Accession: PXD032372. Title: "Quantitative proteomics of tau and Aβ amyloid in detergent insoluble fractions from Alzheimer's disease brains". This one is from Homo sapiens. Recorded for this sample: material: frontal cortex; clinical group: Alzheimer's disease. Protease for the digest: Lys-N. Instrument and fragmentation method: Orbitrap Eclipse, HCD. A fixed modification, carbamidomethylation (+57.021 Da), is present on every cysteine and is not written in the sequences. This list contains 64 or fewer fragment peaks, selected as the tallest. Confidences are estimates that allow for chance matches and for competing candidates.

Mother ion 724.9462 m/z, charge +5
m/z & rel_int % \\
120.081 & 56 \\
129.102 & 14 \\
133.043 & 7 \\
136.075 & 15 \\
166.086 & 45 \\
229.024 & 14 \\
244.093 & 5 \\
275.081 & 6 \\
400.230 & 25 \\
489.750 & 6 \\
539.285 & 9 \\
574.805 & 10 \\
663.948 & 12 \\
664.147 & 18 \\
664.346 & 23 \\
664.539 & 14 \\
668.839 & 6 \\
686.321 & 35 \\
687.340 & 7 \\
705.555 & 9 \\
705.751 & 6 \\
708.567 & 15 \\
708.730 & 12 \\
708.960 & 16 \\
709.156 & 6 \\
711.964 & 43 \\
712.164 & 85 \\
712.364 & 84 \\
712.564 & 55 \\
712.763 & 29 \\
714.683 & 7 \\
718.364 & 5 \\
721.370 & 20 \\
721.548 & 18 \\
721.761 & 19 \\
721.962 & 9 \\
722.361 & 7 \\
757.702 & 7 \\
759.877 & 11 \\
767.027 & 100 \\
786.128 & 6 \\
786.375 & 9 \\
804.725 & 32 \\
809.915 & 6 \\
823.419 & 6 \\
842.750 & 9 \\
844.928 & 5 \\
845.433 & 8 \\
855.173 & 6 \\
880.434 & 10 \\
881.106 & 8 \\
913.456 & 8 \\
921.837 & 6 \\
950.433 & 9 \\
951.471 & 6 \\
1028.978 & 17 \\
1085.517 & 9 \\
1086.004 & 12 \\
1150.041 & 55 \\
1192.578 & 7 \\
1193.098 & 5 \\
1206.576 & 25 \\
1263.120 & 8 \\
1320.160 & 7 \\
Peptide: KRDPHLACVAYERGQCDLELINVCNENSLF [probable]
Modified residues: only the fixed ones; From protein: Clathrin heavy chain 1 (CLTC, Q00610); Species: Homo sapiens; Observed mass: 3619.695 Da; Order not shown by the fragments: K1-D3, P4-C8, Y11-D17, C24-L29
Annotated peaks: 120.081 (imm F), 133.043 (imm C(cam)), 136.075 (imm Y), 166.086 (y1), 244.093 (int(NE)), 275.081 (int(CN)), 400.230 (b3), 489.750 (b8²⁺), 539.285 (b9²⁺), 574.805 (b10²⁺), 686.321 (b17³⁺), 721.548 (p-NH3⁵⁺), 767.027 (b19³⁺), 804.725 (b20³⁺), 880.434 (b22³⁺), 913.456 (b23³⁺), 1028.978 (b17²⁺), 1085.517 (b18²⁺), 1150.041 (b19²⁺), 1206.576 (b20²⁺), 1263.120 (b21²⁺), 1320.160 (b22²⁺)